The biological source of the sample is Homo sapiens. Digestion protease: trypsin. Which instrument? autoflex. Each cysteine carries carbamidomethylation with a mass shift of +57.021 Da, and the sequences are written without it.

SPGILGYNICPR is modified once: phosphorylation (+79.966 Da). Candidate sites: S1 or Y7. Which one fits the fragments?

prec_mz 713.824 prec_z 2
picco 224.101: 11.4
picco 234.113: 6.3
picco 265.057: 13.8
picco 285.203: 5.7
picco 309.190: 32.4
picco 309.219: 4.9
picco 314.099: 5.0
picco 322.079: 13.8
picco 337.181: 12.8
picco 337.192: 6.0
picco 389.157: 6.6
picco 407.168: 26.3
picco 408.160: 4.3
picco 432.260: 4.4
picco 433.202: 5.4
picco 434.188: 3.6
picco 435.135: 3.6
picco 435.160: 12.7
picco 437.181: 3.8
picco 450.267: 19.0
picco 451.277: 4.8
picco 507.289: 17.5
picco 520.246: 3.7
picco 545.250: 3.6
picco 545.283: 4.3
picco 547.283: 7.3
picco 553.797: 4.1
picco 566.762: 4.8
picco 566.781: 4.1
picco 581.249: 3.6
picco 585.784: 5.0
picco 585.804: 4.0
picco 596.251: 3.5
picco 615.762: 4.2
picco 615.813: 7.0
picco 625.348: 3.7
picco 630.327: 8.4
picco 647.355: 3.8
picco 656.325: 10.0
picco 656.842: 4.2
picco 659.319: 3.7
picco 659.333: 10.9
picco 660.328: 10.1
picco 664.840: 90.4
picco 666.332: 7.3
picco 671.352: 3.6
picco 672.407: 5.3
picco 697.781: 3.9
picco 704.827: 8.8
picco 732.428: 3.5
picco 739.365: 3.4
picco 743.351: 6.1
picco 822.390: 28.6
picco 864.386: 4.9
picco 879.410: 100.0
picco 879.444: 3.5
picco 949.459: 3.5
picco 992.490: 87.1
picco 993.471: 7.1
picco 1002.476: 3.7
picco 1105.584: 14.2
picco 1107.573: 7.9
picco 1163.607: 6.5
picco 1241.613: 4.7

The observation of y6 at 822.390, y7 at 879.410 and y8 at 992.490 is consistent with S1 and inconsistent with Y7. The modification is on S1: S[+79.9663]PGILGYNICPR.

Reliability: 99%
Ion assignments:
224.101	b3-H3PO4
265.057	b2
322.079	b3
407.168	a4
435.160	b4
450.267	b5-H3PO4
507.289	b6-H3PO4
545.283	y4
630.327	y11^2
659.333	y5
664.840	parent-H3PO4^2
704.827	parent-H2O^2
822.390	y6
879.410	y7
992.490	y8
1105.584	y9